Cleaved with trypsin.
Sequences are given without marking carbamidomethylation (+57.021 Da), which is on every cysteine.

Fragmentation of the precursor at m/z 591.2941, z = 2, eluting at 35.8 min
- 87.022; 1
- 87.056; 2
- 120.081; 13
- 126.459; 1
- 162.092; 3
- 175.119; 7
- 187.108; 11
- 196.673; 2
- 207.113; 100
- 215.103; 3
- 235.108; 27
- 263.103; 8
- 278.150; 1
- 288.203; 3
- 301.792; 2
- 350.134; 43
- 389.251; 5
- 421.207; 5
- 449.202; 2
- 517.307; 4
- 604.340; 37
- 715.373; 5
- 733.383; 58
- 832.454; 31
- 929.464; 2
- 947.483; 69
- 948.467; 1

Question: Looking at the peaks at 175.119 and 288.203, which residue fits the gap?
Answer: gap=113.084; residue=leucine or isoleucine (L/I); residue mass=113.084

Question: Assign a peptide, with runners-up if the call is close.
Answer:
- SFDVESQTLR 0.99

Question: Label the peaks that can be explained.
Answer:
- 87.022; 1 ?
- 87.056; 2 ?
- 120.081; 13 immonium F
- 126.459; 1 ?
- 162.092; 3 ?
- 175.119; 7 y(1)+
- 187.108; 11 internal-DV-CO
- 196.673; 2 ?
- 207.113; 100 a(2)+
- 215.103; 3 internal-DV
- 235.108; 27 b(2)+
- 263.103; 8 internal-FD
- 278.150; 1 ?
- 288.203; 3 y(2)+
- 301.792; 2 ?
- 350.134; 43 b(3)+
- 389.251; 5 y(3)+
- 421.207; 5 a(4)+
- 449.202; 2 b(4)+
- 517.307; 4 y(4)+
- 604.340; 37 y(5)+
- 715.373; 5 y(6)-H2O+
- 733.383; 58 y(6)+
- 832.454; 31 y(7)+
- 929.464; 2 y(8)-H2O+
- 947.483; 69 y(8)+
- 948.467; 1 ?

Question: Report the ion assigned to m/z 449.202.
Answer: Ion b(4)+ is the peak at m/z 449.202: the first 4 residues (SFDV), charge 1+.